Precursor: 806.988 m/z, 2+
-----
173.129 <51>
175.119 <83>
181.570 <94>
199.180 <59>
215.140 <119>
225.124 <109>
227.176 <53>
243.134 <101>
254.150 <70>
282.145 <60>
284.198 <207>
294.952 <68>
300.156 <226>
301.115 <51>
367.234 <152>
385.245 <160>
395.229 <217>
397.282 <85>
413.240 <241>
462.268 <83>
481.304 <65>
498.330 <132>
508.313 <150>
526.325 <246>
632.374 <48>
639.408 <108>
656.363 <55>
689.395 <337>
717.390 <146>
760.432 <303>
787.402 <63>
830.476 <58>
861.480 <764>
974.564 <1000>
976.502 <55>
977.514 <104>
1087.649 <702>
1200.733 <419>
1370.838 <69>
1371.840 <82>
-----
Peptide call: ELGLLIITAGK[Acetyl]STVR (confident, 99%)
Modifications: acetylation on K11 | Chemical formula: C72H129N19O22 | Theoretical neutral mass: 1611.9560 Da | Intensity explained: 86% | Bonds covered: 11 of 14 | Source protein: Acetylornithine aminotransferase, mitochondrial (ARG8, P18544) | Position in protein: 381-395 | Residues the ladder does not order: E1-L2, S12-V14
Annotated peaks:
-----
173.129 <51> = ?
175.119 <83> = y1+
181.570 <94> = ?
199.180 <59> = internal-LL-CO
215.140 <119> = a2+
225.124 <109> = b2-H2O+
227.176 <53> = internal-LL
243.134 <101> = b2+
254.150 <70> = ?
282.145 <60> = b3-H2O+
284.198 <207> = internal-LGL
294.952 <68> = ?
300.156 <226> = b3+
301.115 <51> = ?
367.234 <152> = ?
385.245 <160> = a4+
395.229 <217> = b4-H2O+
397.282 <85> = internal-LGLL
413.240 <241> = b4+
462.268 <83> = y4+
481.304 <65> = ?
498.330 <132> = a5+
508.313 <150> = b5-H2O+
526.325 <246> = b5+
632.374 <48> = y5+
639.408 <108> = b6+
656.363 <55> = ?
689.395 <337> = y6+
717.390 <146> = ?
760.432 <303> = y7+
787.402 <63> = ?
830.476 <58> = ?
861.480 <764> = y8+
974.564 <1000> = y9+
976.502 <55> = ?
977.514 <104> = ?
1087.649 <702> = y10+
1200.733 <419> = y11+
1370.838 <69> = y13+
1371.840 <82> = y13+ iso1
-----

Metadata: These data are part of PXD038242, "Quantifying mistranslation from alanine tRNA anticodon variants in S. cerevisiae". Sample organism: Saccharomyces cerevisiae. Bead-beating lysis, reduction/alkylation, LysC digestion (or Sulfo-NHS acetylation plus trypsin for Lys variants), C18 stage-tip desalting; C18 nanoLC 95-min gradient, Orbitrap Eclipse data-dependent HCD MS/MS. Conditions of this sample: material: cells; medium: medium lacking leucine and uracil. Cleaved with trypsin. The instrument in this experiment was Orbitrap Eclipse; ions were fragmented by HCD.